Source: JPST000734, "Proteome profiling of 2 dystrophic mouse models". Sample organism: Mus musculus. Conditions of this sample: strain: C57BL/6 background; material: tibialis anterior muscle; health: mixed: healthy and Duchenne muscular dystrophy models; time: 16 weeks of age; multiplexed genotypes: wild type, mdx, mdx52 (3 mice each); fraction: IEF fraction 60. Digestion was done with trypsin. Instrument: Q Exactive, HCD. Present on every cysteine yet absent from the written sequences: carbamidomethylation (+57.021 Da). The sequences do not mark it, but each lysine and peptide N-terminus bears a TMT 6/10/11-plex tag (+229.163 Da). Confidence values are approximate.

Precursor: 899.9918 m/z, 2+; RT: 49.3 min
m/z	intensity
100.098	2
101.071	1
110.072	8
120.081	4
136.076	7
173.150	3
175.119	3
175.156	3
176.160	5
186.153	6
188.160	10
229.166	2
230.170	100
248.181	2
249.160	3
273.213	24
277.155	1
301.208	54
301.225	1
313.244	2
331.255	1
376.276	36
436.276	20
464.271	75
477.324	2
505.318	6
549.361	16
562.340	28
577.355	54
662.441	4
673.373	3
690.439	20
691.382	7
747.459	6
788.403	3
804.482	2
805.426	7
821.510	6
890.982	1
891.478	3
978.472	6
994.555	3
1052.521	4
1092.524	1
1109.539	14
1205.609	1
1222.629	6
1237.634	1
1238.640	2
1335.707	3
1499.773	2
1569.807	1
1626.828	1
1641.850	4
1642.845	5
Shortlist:
1) AYLLGGW[Trp->Kynurenin]NEGEK (prob. 0.90)
Mods: oxidation to kynurenine on W7
Theoretical neutral mass: 1797.9667 Da
Precursor mass error: +1.3 ppm
Intensity explained: 87%
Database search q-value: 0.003
Protein match: Kelch-like protein 31 (Klhl31, G3X9D8)
Observed mass: 1797.969 Da
Fragment assignments: 136.076 = imm Y, 230.170 = whole tag, 249.160 = int. YL-CO, 273.213 = a(1), 277.155 = int. YL, 301.208 = b(1), 376.276 = y(1), 436.276 = a(2), 464.271 = b(2), 505.318 = y(2), 549.361 = a(3), 562.340 = y(3), 577.355 = b(3), 662.441 = a(4), 673.373 = y(4)-H2O, 690.439 = b(4), 691.382 = y(4), 747.459 = b(5), 788.403 = y(5)-NH3, 804.482 = b(6), 805.426 = y(5), 890.982 = precursor-H2O²⁺, 891.478 = precursor-NH3²⁺, 978.472 = y(6)-NH3, 994.555 = b(7), 1052.521 = y(7), 1092.524 = y(8)-NH3, 1109.539 = y(8), 1205.609 = y(9)-NH3, 1222.629 = y(9), 1237.634 = b(9), 1335.707 = y(10)